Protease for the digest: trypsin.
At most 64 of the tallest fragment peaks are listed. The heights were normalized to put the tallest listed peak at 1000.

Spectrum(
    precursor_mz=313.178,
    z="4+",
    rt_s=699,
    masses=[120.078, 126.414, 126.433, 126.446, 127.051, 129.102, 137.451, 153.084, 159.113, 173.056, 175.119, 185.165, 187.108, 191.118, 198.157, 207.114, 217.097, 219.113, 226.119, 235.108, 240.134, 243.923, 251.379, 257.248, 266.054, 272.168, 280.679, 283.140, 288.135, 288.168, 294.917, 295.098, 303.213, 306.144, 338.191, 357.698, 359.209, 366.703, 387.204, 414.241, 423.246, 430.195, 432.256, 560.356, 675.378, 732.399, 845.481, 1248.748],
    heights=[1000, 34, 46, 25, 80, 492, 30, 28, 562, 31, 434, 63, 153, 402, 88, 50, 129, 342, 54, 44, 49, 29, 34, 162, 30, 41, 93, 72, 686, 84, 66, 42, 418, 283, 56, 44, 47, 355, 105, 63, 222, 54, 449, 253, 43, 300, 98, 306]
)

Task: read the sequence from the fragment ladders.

The precursor has m/z 313.178 and charge 4+, which gives a neutral mass of 1248.683 Da.

Starting from water plus a proton (19.018), the y series reads from the C-terminus:
y1 175.119: +156.101 = R
y2 303.213: +128.094 = K
y3 432.256: +129.043 = E
y4 560.356: +128.100 = K
y5 675.378: +115.022 = D
y6 732.399: +57.021 = G
y7 845.481: +113.082 = L/I
Last y ion to MH+: 404.21 = a gap, left open

Take a proton (1.007) as the start and read the b series from the N-terminus:
b2 219.113: +218.106 = tentatively A + F, order unknown
b3 306.144: +87.031 = S

Across the two ladders, b 306.144 to the complement of y 845.481: 99.07 = V

Combined: [gap 218.106]SVLGDKEKR. These steps give only the mass of each gap. L stands for leucine or isoleucine, which have the same mass.

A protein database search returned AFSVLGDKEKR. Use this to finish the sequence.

AF weighs 218.106, for the gap of 218.106.
Total: 1248.683 Da calculated, 1248.683 Da from the precursor.

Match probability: 99%
Annotation:
internal SV-CO: 159.113
internal GD: 173.056
y1: 175.119
internal SV: 187.108
a2: 191.118
internal FS-CO: 207.114
internal FS-H2O: 217.097
b2: 219.113
internal FS: 235.108
y4-NH3 2+: 272.168
y4 2+: 280.679
b3-H2O: 288.135
y2: 303.213
b3: 306.144
y5 2+: 338.191
y6-H2O 2+: 357.698
y6 2+: 366.703
b4-H2O: 387.204
y3-H2O: 414.241
y7 2+: 423.246
internal GDKE: 430.195
y3: 432.256
y4: 560.356
y5: 675.378
y6: 732.399
y7: 845.481